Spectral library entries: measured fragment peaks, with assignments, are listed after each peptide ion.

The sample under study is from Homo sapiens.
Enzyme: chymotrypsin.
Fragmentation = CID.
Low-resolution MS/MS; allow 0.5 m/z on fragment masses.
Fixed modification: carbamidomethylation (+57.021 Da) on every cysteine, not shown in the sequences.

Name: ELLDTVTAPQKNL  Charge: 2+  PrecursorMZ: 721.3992
- 319.1=134
- 547.4=113
- 554.3=110 [b5-H2O]
- 561.5=731
- 562.3=759
- 565.2=213
- 572.3=114 [b5]
- 582.4=110
- 591.3=124
- 598.6=111
- 599.4=914 [y5]
- 600.4=358 [y5 13C]
- 634.6=130
- 635.6=988
- 636.4=119
- 638.6=213
- 641.5=192
- 646.7=170
- 647.5=257
- 653.3=267 [b6-H2O or y6-NH3]
- 654.2=118
- 655.8=313 [b12++]
- 656.5=832
- 661.3=132
- 670.4=371 [y6]
- 671.4=357
- 678.4=146
- 681.4=143
- 689.5=178
- 690.6=141
- 695.1=151
- 696.1=115
- 698.8=417
- 699.5=182
- 700.5=164
- 703.5=1000
- 704.4=270
- 706.4=125
- 709.4=257
- 710.3=183
- 711.6=132
- 712.3=481 [parent-H2O++]
- 713.0=457
- 754.4=208 [b7-H2O or y7-NH3]
- 771.4=350 [y7]
- 772.4=229
- 807.5=484
- 825.4=325 [b8-H2O]
- 843.5=290 [b8]
- 862.3=122
- 870.4=145 [y8]
- 880.3=395
- 881.0=463
- 895.3=125
- 965.4=286
- 971.5=123 [y9]
- 1025.4=129
- 1036.5=297
- 1086.6=109 [y10]
- 1121.5=206
- 1122.5=532
- 1123.5=581
- 1196.6=159 [b11]
- 1238.5=116
Conf.: 0.99

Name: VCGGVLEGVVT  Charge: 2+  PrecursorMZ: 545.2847
- 201.1=19
- 219.1=130 [y2]
- 256.2=18
- 316.1=16
- 357.3=16
- 375.2=64 [y4]
- 403.3=36
- 414.3=16
- 429.2=42
- 435.3=17
- 436.3=106
- 463.8=15
- 472.0=40
- 473.2=148 [b5]
- 474.4=24 [b5 13C]
- 479.9=30
- 485.8=1000
- 486.9=28
- 495.5=16
- 500.6=20
- 501.3=21
- 504.3=96 [y5]
- 505.3=19 [y5 13C]
- 507.4=49
- 508.0=38
- 513.5=22
- 514.5=79
- 515.2=17
- 516.3=36
- 517.3=18
- 522.4=51
- 523.4=19
- 527.3=84
- 528.5=55
- 529.2=57
- 530.4=36
- 533.3=29
- 535.3=63
- 536.2=357 [parent-H2O++]
- 536.9=160
- 539.3=35
- 586.3=88 [b6]
- 587.3=21 [b6 13C]
- 617.3=152 [y6]
- 618.4=28 [y6 13C]
- 627.4=20
- 629.6=25
- 643.5=21
- 644.1=27
- 655.4=33
- 661.4=39
- 672.4=16
- 708.9=17
- 715.3=130 [b7]
- 716.4=37
- 731.5=16
- 734.6=40
- 772.3=20 [b8]
- 843.5=29
- 845.4=35
- 871.4=434 [b9]
- 872.4=103 [b9 13C]
- 970.5=194 [b10]
- 971.5=46 [b10 13C]
Conf.: 0.99